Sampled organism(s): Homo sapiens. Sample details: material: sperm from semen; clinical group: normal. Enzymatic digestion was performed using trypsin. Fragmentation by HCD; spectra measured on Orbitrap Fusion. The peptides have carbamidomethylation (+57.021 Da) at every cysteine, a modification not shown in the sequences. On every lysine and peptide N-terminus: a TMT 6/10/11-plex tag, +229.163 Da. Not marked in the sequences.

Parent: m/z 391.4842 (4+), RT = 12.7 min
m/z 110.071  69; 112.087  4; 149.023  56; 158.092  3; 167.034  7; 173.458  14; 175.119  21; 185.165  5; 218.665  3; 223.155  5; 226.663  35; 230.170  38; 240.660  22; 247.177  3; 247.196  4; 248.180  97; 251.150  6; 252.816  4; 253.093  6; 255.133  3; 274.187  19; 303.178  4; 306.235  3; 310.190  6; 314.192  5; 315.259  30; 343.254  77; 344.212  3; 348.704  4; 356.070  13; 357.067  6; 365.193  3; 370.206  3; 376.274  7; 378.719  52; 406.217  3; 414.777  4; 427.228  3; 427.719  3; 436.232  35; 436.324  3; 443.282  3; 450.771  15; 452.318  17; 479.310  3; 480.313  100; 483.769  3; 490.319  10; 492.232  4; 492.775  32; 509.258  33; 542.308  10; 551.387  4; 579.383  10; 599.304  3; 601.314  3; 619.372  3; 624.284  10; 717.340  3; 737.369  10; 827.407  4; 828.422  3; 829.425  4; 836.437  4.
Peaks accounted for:
y(1)	376.274
y(3)	619.372
y(3) 2+	310.190
y(4) 2+	378.719
y(4) 3+	252.816
b(1)	343.254
b(2)	490.319
y(4)-NH3 2+	370.206
a(1)	315.259
imm H	110.071
Potential peptides: {"IFGLFHDQK": 0.85}
Modifications: only the fixed ones | Calculated monoisotopic mass: 1561.9022 Da | Bonds covered: 5 of 8 | Source protein: Guanylyl cyclase C (GUCY2C, P25092) | Protein's organism: Homo sapiens | Observed mass: 1561.908 Da | Residues whose order the peaks leave open: G3-F5, D7-Q8